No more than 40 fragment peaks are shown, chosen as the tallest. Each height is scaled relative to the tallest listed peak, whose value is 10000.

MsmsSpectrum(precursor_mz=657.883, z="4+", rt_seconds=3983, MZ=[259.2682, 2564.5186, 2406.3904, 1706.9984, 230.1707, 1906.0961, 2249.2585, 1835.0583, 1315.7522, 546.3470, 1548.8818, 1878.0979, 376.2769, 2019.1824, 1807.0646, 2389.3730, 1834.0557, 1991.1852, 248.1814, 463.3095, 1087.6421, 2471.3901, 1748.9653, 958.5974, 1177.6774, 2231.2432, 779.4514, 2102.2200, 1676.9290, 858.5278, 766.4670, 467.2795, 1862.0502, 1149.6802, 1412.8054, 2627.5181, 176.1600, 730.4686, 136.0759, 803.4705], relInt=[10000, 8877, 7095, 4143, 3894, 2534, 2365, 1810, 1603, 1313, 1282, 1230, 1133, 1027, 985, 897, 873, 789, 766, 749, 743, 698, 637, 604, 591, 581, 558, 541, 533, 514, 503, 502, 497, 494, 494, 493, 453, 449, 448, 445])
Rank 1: [+229.1629]-EK[+229.1629]LEEFK[+229.1629]DQALM[+15.9949]SK[+229.1629] (99%)
Modifications: a TMT 6/10/11-plex tag on the N-terminus, a TMT 6/10/11-plex tag on K2, a TMT 6/10/11-plex tag on K7, oxidation on M12 and a TMT 6/10/11-plex tag on K14; Theoretical neutral mass: 2627.5016 Da; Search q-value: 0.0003; Order not fixed by the main ion series: E1-E4, F6-D8
Peak labels: 376.2769 [y(1)], 463.3095 [y(2)], 958.5974 [b(4)], 1087.6421 [b(5)], 1706.9984 [b(8)], 1835.0583 [b(9)], 1906.0961 [b(10)], 2019.1824 [b(11)], 546.3470 [y(3)-64], 730.4686 [y(5)-64], 858.5278 [y(6)-64], 2102.2200 [b(12)-64], 1807.0646 [a(9)], 1878.0979 [a(10)], 1991.1852 [a(11)], 230.1707 [whole tag]

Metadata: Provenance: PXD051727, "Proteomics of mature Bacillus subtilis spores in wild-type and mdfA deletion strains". Source organism: Bacillus subtilis PY79. The sample: strain: PY79; material: mature spores; extract: high pH reversed-phase peptide fraction; fraction: 5. The proteins underwent trypsin digestion. The instrument used was Orbitrap Fusion.